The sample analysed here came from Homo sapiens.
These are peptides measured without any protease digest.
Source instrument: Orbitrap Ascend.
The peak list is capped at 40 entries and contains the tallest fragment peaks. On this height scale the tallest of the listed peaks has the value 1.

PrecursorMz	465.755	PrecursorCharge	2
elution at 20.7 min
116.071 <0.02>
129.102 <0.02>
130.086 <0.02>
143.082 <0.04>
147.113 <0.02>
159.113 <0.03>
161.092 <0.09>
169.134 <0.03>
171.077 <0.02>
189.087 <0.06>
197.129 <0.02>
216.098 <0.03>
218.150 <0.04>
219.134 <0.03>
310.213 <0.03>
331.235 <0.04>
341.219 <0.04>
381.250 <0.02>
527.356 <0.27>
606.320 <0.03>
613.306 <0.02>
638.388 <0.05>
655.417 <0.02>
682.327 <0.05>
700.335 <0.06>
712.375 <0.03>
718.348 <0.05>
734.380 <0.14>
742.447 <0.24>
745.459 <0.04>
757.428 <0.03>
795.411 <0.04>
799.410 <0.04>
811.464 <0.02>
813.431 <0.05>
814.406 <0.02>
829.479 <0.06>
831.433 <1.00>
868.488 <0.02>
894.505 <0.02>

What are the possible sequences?
1. VPQRSGSSI (confidence 0.99)

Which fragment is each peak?
169.134,a2
197.129,b2
219.134,y2
606.320,y6
613.306,internal-PQRSGS
712.375,b7
734.380,y7
799.410,b8
814.406,y8-NH3
831.433,y8
Further peaks fit a co-eluting peptide: TSSQPVIAK/2 at m/z 465.77, with y1 147.113, b2 189.087, y2 218.150, y3 331.235, y5 527.356, y6 655.417, y7 742.447, y8 829.479